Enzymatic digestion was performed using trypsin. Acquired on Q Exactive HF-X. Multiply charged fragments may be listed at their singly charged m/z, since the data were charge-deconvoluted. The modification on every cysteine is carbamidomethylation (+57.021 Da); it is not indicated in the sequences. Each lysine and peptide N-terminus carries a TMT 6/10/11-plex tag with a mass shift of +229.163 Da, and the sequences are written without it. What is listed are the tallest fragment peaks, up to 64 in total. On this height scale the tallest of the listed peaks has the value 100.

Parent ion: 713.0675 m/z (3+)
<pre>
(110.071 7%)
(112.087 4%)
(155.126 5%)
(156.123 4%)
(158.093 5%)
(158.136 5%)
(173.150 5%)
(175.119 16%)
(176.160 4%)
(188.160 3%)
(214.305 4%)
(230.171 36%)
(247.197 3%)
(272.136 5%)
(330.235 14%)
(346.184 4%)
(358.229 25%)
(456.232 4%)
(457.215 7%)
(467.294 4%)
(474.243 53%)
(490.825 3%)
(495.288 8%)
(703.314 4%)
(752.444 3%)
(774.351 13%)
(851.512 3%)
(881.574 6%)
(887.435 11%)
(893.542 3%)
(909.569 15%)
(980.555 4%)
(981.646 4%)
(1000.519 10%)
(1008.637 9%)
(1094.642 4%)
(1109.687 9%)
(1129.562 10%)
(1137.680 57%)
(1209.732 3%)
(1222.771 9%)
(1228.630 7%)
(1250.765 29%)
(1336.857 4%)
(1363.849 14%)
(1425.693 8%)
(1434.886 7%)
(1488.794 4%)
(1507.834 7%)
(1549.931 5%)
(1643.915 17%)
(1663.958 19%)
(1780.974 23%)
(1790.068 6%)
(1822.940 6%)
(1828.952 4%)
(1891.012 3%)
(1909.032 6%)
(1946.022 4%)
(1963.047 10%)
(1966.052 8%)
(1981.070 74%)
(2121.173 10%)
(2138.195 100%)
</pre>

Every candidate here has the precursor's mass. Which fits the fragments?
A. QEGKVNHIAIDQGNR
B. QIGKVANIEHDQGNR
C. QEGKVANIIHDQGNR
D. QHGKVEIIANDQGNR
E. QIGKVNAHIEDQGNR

D, namely QHGKVEIIANDQGNR. b and y ion matches: 6 for A, 6 for B, 6 for C, 18 for D and 6 for E.

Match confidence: 0.99
Ions assigned: 175.119 (y1) | 346.184 (y3) | 474.243 (y4) | 703.314 (y6) | 774.351 (y7) | 887.435 (y8) | 1000.519 (y9) | 1129.562 (y10) | 1228.630 (y11) | 358.229 (b1) | 495.288 (b2) | 909.569 (b4) | 1008.637 (b5) | 1137.680 (b6) | 1250.765 (b7) | 1363.849 (b8) | 1434.886 (b9) | 1663.958 (b11) | 158.093 (y1-NH3) | 272.136 (y2-NH3) | 456.232 (y4-H2O) | 457.215 (y4-NH3) | 330.235 (a1) | 467.294 (a2) | 881.574 (a4) | 1109.687 (a6) | 1222.771 (a7) | 110.071 (Imm-H) | 112.087 (Imm-R-NH3) | 230.171 (intact tag)